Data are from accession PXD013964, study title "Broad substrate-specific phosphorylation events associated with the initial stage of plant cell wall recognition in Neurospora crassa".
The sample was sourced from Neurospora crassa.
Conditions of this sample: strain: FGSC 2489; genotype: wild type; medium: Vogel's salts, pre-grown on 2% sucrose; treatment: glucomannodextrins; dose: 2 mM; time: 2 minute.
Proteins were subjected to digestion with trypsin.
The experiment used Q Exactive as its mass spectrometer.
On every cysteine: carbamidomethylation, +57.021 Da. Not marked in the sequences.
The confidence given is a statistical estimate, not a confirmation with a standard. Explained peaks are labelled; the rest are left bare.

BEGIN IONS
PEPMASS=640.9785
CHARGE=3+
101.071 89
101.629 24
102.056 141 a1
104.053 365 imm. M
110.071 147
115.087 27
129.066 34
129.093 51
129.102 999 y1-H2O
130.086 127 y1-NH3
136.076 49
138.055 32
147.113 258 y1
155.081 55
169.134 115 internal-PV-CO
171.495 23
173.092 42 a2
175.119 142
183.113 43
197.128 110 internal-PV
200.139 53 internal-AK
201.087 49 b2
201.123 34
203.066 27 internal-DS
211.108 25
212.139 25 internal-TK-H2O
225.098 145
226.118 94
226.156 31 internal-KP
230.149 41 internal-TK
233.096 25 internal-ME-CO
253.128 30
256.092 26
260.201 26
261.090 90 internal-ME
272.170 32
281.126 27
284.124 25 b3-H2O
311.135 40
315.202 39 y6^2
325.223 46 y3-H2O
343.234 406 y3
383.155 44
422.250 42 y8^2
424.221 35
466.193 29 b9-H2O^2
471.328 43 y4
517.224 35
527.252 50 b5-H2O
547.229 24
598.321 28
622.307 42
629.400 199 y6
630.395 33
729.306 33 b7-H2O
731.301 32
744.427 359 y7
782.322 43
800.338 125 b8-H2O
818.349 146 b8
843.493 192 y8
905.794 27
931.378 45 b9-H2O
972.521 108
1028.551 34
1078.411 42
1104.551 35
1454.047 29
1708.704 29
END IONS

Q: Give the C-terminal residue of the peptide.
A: It is lysine (K).

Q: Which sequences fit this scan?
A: EATKDDSAMEVDSAKPVK [0.99]

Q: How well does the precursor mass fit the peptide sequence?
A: Error -0.5 ppm vs. calculated m/z 640.9788.

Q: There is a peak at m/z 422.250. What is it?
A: Ion: y8^2. m/z: 422.250. Corresponds to the last 8 residues (VDSAKPVK), charge 2+.

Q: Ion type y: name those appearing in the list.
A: y1, y3, y4, y6, y7 and y8.

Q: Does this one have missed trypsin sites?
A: Count: 1. Location: after K4.